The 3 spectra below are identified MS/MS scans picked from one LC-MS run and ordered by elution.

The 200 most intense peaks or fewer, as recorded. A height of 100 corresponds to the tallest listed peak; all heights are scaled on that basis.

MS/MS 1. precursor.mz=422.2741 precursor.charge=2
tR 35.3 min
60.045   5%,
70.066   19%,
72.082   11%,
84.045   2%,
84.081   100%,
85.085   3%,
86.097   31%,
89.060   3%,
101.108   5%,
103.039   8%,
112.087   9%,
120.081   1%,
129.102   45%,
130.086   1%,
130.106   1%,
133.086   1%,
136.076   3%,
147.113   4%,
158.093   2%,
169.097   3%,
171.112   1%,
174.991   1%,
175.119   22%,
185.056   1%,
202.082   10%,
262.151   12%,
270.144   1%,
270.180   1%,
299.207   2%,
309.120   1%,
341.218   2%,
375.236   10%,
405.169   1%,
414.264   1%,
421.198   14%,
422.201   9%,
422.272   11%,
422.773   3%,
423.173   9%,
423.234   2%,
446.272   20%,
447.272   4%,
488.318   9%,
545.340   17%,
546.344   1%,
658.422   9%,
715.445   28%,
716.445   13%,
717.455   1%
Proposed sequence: KGLVAVTR (99%)
Error: -0.2 ppm | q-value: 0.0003 | Order not fixed by the main ion series: V6-T7
Annotated peaks: 72.082 [immonium V], 84.081 [immonium K-NH3], 85.085 [immonium K-NH3 isotope], 86.097 [immonium L/I], 101.108 [a1], 112.087 [immonium R-NH3], 158.093 [y1-NH3], 169.097 [b2-NH3], 175.119 [y1], 270.180 [GLV internal], 299.207 [b3], 341.218 [GLVA internal], 375.236 [y3], 422.272 [prec²⁺], 422.773 [prec²⁺ isotope], 446.272 [y4], 447.272 [y4 isotope], 545.340 [y5], 546.344 [y5 isotope], 658.422 [y6], 715.445 [y7], 716.445 [y7 isotope], 717.455 [y7 2nd isotope]

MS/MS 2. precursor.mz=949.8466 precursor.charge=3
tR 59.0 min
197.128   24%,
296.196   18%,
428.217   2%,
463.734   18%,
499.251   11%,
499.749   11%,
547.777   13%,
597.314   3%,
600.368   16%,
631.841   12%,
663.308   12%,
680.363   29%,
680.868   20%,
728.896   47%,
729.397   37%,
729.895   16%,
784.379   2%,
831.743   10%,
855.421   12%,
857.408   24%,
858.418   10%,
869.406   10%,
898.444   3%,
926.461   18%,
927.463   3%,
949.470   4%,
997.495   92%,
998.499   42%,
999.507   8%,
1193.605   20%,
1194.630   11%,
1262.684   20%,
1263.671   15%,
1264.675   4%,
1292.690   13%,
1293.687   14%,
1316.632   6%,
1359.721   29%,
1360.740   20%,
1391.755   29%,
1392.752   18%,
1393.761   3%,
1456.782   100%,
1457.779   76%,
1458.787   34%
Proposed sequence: KPEDGSAVAAAPVVVPPPVEEAHPVEKK (90%)
Error: +0.1 ppm | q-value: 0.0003 | Order not fixed by the main ion series: K1-V8, P18-H23, P24-K28
Annotated peaks: 197.128 [PV internal], 296.196 [PVV internal], 428.217 [b9²⁺], 463.734 [b10²⁺], 499.251 [b11²⁺], 499.749 [b11²⁺ isotope], 547.777 [b12²⁺], 597.314 [b13²⁺], 600.368 [y5], 631.841 [y11²⁺], 663.308 [PVEEAH internal], 680.363 [y12²⁺], 680.868 [y12²⁺ isotope], 728.896 [y13²⁺], 729.397 [y13²⁺ isotope], 729.895 [y13²⁺ 2nd isotope], 784.379 [b8], 855.421 [b9], 926.461 [b10], 927.463 [b10 isotope], 997.495 [b11], 998.499 [b11 isotope], 999.507 [b11 2nd isotope], 1193.605 [b13], 1262.684 [y11], 1292.690 [b14], 1293.687 [b14 isotope], 1359.721 [y12], 1391.755 [b15], 1392.752 [b15 isotope], 1393.761 [b15 2nd isotope], 1456.782 [y13], 1457.779 [y13 isotope], 1458.787 [y13 2nd isotope]

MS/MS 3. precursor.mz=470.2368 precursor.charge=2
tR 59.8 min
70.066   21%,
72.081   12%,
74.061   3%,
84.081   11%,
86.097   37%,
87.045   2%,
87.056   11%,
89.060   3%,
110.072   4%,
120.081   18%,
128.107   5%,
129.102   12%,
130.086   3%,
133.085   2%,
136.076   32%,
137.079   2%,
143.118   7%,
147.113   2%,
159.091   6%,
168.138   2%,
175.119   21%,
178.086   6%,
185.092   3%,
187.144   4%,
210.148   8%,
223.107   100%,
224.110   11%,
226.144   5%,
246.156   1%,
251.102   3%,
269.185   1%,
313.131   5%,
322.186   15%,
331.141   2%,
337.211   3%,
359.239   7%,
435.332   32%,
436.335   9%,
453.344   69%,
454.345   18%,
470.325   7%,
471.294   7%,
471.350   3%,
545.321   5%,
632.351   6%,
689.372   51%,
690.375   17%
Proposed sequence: SYGSWIAR (99%)
Error: -2.1 ppm | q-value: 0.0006 | Order not fixed by the main ion series: S1-Y2
Annotated peaks: 86.097 [immonium L/I], 136.076 [immonium Y], 137.079 [immonium Y isotope], 159.091 [immonium W], 175.119 [y1], 223.107 [a2], 224.110 [a2 isotope], 246.156 [y2], 251.102 [b2], 313.131 [GSW-H2O internal], 331.141 [GSW internal], 359.239 [y3], 545.321 [y4], 632.351 [y5], 689.372 [y6], 690.375 [y6 isotope]

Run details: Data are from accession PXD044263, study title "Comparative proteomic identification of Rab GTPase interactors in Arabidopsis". Sample origin: Arabidopsis thaliana. The study sought candidate interactors of post-Golgi Rab GTPases in Arabidopsis roots. GFP-tagged RAB-A5c, RAB-A2a and RAB-G3f were pulled down with anti-GFP beads from crosslinked microsomes, with untagged wild-type Col-0 plants as control, about three replicates per line. Interactor lists were ranked by comparing the proteomes. Sample details: strain: Col-0; material: roots; treatment: naphthyl acetic acid; dose: 5 µM; time: 3 days after treatment (17 days growth); medium: 0.3x Murashige and Skoog, 1% sucrose, liquid; extract: anti-GFP co-immunoprecipitation of crosslinked microsomes. Enzyme: trypsin. The peptides were measured on Q Exactive.